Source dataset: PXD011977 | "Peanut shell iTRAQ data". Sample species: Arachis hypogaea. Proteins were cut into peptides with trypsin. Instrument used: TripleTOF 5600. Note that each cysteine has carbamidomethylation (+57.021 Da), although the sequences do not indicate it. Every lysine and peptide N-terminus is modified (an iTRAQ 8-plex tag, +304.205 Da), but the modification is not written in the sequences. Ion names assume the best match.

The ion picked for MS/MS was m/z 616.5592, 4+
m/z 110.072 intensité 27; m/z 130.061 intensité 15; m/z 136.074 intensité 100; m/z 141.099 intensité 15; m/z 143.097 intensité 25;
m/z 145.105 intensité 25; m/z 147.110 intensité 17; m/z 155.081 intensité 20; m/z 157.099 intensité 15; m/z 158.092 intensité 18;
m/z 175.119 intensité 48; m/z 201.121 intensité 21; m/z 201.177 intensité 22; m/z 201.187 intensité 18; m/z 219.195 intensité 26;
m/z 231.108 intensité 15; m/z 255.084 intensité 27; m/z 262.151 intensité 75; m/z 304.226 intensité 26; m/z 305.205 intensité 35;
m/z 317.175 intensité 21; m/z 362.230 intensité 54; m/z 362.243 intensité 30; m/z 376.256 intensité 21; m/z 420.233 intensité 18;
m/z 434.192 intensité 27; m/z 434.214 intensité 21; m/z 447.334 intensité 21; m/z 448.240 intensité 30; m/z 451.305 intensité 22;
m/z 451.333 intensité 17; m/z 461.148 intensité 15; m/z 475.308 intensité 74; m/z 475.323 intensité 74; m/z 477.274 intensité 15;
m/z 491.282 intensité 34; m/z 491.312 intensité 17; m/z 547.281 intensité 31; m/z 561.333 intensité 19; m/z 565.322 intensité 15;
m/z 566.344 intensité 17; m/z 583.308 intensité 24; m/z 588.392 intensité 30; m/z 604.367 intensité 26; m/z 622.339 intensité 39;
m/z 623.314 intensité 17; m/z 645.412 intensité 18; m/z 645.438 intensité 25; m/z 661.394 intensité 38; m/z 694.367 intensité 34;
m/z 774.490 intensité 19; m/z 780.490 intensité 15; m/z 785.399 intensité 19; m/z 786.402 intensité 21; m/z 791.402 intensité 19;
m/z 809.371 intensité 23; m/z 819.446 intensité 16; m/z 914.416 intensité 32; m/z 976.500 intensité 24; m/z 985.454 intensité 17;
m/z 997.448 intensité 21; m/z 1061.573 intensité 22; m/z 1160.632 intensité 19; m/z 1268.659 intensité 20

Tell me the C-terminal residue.
Residue: arginine (R).

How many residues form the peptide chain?
Number of residues: 20.

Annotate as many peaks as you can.
  175.12 y1 +R
  262.15 y2 +S
  434.19 y4 +GD
  547.28 y5 +L
  809.37 y7 +DF
  997.45 y9 +ST
  362.23 b1 +G
  475.32 b2 +I
  588.39 b3 +L
  645.41 b4 +G
  158.09 y1-NH3
  461.15 int. TEDD
  136.07 imm Y

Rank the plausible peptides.
GILGYTEDDVVSTDFLGDSR [high]

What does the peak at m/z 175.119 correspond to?
At m/z 175.119: y1, corresponding to the last residue (R), charge 1+.

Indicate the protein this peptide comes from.
Glyceraldehyde-3-phosphate dehydrogenase (Ahy_A10g050542, A0A445B9L1), residues 276 to 295; number of other genes with the same peptide: 1.

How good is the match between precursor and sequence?
The calculated m/z comes out at 616.5603, for an error of -1.7 ppm.

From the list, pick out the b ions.
b1, b2, b3 and b4.